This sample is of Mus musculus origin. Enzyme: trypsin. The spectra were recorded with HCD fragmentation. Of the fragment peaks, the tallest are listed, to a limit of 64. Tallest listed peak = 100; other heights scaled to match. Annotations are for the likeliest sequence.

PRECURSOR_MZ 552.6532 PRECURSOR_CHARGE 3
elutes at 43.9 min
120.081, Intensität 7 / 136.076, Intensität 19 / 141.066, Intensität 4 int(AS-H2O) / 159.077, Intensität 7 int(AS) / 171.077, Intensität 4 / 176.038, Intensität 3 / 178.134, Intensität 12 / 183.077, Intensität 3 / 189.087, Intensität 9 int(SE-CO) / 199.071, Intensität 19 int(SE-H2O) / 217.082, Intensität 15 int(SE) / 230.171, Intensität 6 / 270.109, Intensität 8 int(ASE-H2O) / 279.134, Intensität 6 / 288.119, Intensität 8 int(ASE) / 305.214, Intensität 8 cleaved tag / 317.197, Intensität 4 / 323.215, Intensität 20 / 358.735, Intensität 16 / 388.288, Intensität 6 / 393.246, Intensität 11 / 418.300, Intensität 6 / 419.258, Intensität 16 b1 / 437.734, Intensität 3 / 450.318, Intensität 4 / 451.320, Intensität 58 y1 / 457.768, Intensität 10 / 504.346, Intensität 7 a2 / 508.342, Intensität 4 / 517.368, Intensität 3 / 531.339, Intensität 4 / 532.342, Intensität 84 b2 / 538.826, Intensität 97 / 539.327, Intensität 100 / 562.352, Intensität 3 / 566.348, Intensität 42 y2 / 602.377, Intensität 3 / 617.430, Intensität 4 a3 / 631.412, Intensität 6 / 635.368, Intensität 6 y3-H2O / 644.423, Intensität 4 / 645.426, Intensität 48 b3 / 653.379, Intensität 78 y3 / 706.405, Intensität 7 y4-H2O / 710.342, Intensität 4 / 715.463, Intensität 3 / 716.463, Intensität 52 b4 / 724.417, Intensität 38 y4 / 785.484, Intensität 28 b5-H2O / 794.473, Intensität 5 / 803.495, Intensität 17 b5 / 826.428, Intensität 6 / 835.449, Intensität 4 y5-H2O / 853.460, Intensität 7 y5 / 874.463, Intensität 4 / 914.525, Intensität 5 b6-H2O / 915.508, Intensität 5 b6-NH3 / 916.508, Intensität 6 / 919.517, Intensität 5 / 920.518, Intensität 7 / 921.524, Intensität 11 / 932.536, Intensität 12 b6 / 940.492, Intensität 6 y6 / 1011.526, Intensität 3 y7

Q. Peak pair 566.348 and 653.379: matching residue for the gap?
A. Observed difference: 87.031. Matching residue: serine (S). Residue mass: 87.032.

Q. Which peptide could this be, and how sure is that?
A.
  [TMTpro]-NLLASEASDK[TMTpro], 99%

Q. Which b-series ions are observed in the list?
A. b1, b2, b3, b4, b5 and b6.

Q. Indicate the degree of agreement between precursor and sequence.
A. m/z calculated: 552.6535. Resulting error: -0.6 ppm.

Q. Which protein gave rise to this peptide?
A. WD repeat-containing protein 7 (Wdr7, Q920I9), residues 654 to 663.